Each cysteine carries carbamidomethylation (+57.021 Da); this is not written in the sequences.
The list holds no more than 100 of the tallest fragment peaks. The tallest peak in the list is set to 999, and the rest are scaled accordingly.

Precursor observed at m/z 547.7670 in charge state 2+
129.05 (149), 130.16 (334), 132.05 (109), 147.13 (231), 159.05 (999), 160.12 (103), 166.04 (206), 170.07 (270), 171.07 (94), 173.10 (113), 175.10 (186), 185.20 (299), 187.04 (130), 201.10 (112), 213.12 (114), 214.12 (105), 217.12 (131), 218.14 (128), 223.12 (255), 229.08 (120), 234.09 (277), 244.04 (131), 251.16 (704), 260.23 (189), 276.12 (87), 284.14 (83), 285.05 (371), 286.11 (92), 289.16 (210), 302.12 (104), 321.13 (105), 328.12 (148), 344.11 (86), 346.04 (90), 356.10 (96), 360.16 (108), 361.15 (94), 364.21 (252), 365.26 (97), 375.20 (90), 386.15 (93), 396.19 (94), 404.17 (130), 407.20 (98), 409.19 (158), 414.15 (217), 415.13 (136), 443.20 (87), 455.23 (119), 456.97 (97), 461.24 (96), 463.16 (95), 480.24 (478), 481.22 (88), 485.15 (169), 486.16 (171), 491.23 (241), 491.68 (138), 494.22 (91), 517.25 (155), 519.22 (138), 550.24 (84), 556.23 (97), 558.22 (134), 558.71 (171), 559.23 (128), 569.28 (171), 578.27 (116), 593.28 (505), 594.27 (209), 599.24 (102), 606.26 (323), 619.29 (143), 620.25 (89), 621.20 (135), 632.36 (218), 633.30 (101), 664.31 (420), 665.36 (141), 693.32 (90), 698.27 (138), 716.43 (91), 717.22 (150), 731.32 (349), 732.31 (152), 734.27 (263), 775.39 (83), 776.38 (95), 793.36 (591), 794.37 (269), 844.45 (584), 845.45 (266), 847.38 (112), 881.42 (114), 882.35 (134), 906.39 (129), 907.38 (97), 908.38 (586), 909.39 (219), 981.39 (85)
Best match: WDEAIAAYR
Estimated probability: 0.99
Calculated mass: 1093.5193 Da
Precursor mass error: +0.2 ppm
Backbone bonds with an ion: 7 of 8
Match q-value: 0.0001
Protein's organism: Trichodesmium erythraeum
Stretches of unproven order: A7-Y8
Labelled peaks:
175.10 → y1
409.19 → y3
480.24 → y4
593.28 → y5
664.31 → y6
793.36 → y7
908.38 → y8
302.12 → b2
321.13 → y2-NH3
463.16 → y4-NH3
775.39 → y7-H2O
776.38 → y7-NH3
284.14 → b2-H2O
481.22 → y4 isotope
594.27 → y5 isotope
665.36 → y6 isotope
794.37 → y7 isotope
909.39 → y8 isotope

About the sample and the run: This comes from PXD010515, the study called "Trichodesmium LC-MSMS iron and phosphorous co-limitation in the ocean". Source species: Trichodesmium erythraeum IMS101. Sample details: strain: IMS101. Digestion was done with trypsin. Instrument of acquisition: Orbitrap Fusion. Fragment tolerance: 0.5 m/z.